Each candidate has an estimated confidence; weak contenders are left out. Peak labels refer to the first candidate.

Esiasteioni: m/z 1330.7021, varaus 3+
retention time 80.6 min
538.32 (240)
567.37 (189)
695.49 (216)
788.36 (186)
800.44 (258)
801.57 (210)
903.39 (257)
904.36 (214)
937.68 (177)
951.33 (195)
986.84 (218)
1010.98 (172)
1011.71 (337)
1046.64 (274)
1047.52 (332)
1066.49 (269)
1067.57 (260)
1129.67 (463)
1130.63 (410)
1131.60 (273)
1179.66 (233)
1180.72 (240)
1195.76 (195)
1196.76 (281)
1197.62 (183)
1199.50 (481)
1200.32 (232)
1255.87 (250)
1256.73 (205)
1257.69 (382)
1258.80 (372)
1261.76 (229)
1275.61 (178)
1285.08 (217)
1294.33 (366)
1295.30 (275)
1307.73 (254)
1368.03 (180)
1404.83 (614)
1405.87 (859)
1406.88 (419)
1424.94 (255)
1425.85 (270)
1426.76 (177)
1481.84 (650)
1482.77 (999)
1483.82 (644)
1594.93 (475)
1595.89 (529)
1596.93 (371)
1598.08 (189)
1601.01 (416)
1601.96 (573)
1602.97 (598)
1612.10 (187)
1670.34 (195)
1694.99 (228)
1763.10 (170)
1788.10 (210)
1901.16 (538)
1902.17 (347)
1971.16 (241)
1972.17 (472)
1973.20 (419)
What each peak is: 538.32: y4, 800.44: y6, 1010.98: y18(2+), 1129.67: b10 or y9, 1195.76: y21(2+), 1257.69: b12, 1258.80: b12+i, 1307.73: y11-18, 1404.83: b13, 1424.94: y12, 1425.85: y12+i, 1481.84: y13, 1594.93: y14, 1595.89: b30(2+), 1601.01: b15, 1971.16: b18
Best candidate: FIGVLVEHYAGAFPVWLAPTQVLGVPVAEEFDDYLK
Assignment confidence: 90%
Molecular formula: C193H281N41O51
Share of listed intensity explained: 28%
Bond coverage: 9 of 35
Organism: Cutibacterium granulosum
Precursor neutral mass: 3989.084 Da
Order not fixed by the main ion series: F1-A12, P14-V15, W16-A18, P19-V22, V25-E30, F31-D32, D33-K36

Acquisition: Organism(s): Cutibacterium granulosum DSM 20700. Cleaved with trypsin. Acquired on Orbitrap Fusion Lumos with CID. MS2 resolution: low (0.5 m/z tolerance).